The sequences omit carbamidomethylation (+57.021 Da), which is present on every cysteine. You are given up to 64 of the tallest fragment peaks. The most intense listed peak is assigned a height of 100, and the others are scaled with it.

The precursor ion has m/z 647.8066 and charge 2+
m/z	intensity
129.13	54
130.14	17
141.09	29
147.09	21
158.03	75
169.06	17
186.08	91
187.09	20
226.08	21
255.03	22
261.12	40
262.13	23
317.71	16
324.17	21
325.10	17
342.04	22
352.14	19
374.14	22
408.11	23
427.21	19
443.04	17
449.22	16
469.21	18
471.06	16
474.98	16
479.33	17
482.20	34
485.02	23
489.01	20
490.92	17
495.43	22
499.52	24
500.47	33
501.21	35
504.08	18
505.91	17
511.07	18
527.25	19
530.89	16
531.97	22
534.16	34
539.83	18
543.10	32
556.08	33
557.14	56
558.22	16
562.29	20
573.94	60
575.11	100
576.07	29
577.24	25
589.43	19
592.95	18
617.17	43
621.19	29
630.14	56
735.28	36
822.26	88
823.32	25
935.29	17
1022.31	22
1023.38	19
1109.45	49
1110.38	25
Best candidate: NASSISNSCINK
Confidence: 99%
Lower-ranked matches: -
PTMs: only the fixed ones | Monoisotopic mass: 1293.5983 Da | Observed mass: 1293.599 Da
Ion assignments:
| m/z | ion |
|---|---|
| 129.13 | y1-H2O |
| 147.09 | y1 |
| 158.03 | a2 |
| 169.06 | b2-NH3 |
| 186.08 | b2 |
| 255.03 | b3-H2O |
| 261.12 | y2 |
| 342.04 | b4-H2O |
| 374.14 | y3 |
| 534.16 | y4 |
| 621.19 | y5 |
| 735.28 | y6 |
| 822.26 | y7 |
| 823.32 | y7 M+1 |
| 935.29 | y8 |
| 1022.31 | y9 |
| 1109.45 | y10 |
| 1110.38 | y10 M+1 |

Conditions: organism=Plasmodium berghei anka. The fragment scans are low resolution (about ±0.5 m/z).